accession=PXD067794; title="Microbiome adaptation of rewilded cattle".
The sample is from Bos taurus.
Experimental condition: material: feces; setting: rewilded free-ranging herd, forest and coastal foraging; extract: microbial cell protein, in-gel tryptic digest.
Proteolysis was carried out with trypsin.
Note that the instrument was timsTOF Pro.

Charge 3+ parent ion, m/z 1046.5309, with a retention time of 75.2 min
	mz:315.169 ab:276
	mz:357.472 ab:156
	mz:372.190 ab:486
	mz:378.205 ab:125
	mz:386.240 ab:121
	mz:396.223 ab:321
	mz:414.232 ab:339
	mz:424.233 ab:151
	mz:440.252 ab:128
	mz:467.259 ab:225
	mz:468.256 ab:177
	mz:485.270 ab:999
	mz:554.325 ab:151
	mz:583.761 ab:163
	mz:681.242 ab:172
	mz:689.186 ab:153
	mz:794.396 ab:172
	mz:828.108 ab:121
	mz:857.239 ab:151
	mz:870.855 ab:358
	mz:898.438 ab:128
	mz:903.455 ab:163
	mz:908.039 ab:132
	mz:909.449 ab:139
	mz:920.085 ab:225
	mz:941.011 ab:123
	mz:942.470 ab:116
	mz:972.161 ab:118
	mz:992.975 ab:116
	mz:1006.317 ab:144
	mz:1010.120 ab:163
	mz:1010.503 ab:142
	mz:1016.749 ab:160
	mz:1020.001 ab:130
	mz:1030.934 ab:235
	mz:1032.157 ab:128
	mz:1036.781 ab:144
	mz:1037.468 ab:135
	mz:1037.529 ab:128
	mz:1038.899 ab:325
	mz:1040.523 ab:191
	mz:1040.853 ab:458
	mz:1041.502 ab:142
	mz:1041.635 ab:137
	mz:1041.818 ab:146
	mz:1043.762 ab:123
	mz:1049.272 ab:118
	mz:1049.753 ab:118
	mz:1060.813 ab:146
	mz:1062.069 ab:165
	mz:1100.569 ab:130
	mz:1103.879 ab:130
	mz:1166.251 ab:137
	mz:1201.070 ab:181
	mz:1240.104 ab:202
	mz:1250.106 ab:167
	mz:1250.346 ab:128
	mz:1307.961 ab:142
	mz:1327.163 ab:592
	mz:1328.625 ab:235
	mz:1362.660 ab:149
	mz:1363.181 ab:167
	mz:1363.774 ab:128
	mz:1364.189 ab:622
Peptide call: INSVAPGTIYSETAFSNYDYLTKDLLNK
Chance of being right: 60%
Also possible: something unlisted (confidence 40%)
Peak annotations: b(3) 315.17, a(4) 386.24, b(4)-H2O 396.22, b(4) 414.23, b(5)-H2O 467.26, b(5) 485.27, y(9)++ 554.33, parent-H2O+++ 1040.52, parent-NH3+++ 1040.85, y(21)++ 1250.11, y(23)++ 1327.16, y(24)++ 1362.66